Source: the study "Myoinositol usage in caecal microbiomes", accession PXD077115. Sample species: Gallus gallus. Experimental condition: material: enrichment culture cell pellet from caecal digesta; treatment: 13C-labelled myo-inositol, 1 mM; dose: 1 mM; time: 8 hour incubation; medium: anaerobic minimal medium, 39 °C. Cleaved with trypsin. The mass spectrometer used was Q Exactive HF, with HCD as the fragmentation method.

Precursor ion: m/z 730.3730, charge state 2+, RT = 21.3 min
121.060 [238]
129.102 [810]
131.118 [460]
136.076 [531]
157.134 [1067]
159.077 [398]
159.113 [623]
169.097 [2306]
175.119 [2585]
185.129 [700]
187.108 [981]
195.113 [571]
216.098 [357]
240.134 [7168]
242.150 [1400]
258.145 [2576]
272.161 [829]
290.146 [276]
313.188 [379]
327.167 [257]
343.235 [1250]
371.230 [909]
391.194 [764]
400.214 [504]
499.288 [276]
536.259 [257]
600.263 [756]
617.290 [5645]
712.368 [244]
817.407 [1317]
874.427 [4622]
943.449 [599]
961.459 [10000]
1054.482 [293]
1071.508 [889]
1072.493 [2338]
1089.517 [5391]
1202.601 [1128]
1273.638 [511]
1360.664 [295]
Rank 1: VSALQSGSLPETDR - high, 99%
Modified residues: none
Molecular formula: C60H102N18O24
Precursor mass error: +0.0 ppm
Matched intensity: 94%
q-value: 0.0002
Observed mass: 1458.731 Da
Ions assigned: 157.134 -> internal AL-CO, 159.077 -> internal SA, 159.113 -> a2, 169.097 -> b2-H2O, 175.119 -> y1, 185.129 -> internal AL, 187.108 -> b2, 216.098 -> internal QS, 240.134 -> b3-H2O, 242.150 -> internal LQ, 258.145 -> b3, 272.161 -> internal SAL, 290.146 -> y2, 313.188 -> internal ALQ, 343.235 -> a4, 371.230 -> b4, 391.194 -> y3, 499.288 -> b5, 536.259 -> y10-H2O++, 600.263 -> y5-NH3, 617.290 -> y5, 712.368 -> b8-H2O, 817.407 -> y7, 874.427 -> y8, 943.449 -> y9-H2O, 961.459 -> y9, 1071.508 -> y10-H2O, 1072.493 -> y10-NH3, 1089.517 -> y10, 1202.601 -> y11, 1273.638 -> y12, 1360.664 -> y13